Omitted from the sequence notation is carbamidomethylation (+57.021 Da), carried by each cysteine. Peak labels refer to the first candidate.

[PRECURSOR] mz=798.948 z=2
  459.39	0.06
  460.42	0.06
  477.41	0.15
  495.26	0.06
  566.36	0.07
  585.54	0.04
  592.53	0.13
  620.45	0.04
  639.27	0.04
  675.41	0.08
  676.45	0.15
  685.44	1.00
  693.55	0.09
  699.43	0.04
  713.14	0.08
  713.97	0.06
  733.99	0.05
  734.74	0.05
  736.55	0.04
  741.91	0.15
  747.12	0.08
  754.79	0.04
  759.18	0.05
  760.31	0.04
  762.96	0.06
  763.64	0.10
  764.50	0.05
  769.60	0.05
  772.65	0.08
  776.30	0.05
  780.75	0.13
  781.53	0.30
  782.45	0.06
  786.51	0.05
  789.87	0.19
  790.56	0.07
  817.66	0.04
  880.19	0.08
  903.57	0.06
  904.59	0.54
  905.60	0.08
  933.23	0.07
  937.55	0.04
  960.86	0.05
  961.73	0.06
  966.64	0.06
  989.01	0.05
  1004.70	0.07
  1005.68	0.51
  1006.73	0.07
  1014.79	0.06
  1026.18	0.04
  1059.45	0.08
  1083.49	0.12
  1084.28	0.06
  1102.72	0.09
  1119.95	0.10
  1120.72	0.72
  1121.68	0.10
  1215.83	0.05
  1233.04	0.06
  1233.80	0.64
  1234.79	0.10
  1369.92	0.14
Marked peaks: y3+ +YFR[Label:13C(6)15N(4)] = 495.26; y4+ +A = 566.36; y7+ +PLQ = 904.59; y8+ +T = 1005.68; y9+ +D = 1120.72; y10+ +L = 1233.80; y11+ +K[Label:13C(6)15N(2)] = 1369.92; y11++ = 685.44; y12++ +I = 741.91; b4+ = 477.41; b5+ +D = 592.53; b6+ +T = 693.55; b8+ +PL = 903.57; b10+ +QA = 1102.72; y10-H2O+ = 1215.83; b4-H2O+ = 459.39; b7-H2O+ = 772.65; b9-NH3+ = 1014.79; y5-H2O+ or b6-NH3+ = 676.45; precursor-H2O++ = 789.87; y7+ M+1 = 905.60; y8+ M+1 = 1006.73; y9+ M+1 = 1121.68; y10+ M+1 = 1234.79
Call: NIK[Label:13C(6)15N(2)]LDTPLQAYFR[Label:13C(6)15N(4)] (99%)
Molecular formula: C61[13C]12H115N13[15N]6O20
Calculated monoisotopic mass: 1595.8790 Da
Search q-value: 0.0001
Residues whose order the peaks leave open: P7-L8, Y11-R13

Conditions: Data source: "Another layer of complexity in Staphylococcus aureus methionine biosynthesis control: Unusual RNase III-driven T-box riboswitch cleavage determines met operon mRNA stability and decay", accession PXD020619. The specimen is from Staphylococcus aureus subsp. aureus str. Newman. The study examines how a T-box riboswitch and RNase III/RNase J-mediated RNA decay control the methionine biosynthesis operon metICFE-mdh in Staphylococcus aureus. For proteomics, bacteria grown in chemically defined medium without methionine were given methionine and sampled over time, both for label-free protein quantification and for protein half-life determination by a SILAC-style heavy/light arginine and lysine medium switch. Peptides were produced with trypsin as the protease. Acquired with CID fragmentation. Fragments were measured at unit resolution, so match them within 0.5 m/z.